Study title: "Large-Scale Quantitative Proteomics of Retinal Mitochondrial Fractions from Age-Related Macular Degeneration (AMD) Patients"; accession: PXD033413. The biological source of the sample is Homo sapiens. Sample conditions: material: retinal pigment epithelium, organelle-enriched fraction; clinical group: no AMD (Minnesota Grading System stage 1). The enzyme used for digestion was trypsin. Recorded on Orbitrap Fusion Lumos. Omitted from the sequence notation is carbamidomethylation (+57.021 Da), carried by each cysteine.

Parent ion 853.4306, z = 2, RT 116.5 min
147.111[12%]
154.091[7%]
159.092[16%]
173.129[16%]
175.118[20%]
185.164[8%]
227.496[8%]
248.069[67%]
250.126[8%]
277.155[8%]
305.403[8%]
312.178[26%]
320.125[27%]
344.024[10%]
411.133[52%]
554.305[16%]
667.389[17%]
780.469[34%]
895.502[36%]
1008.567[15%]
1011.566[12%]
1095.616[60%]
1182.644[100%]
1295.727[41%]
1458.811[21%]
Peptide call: SCYLSSLDLLLEHR
Posterior probability: 99%
PTMs: only the fixed ones
Formula: C74H120N20O24S
Calculated monoisotopic mass: 1704.8505 Da
Precursor error: -2.3 ppm
Share of listed intensity explained: 79%
Cleavages seen: 11 of 13
Species: Homo sapiens
Residues the ladder does not order: S1-C2, L11-E12
Peaks accounted for: y1 175.12, y2 312.18, y4 554.31, y5 667.39, y6 780.47, y7 895.50, y8 1008.57, y9 1095.62, y10 1182.64, y11 1295.73, y12 1458.81, b2 248.07, b3 411.13, YL internal 277.16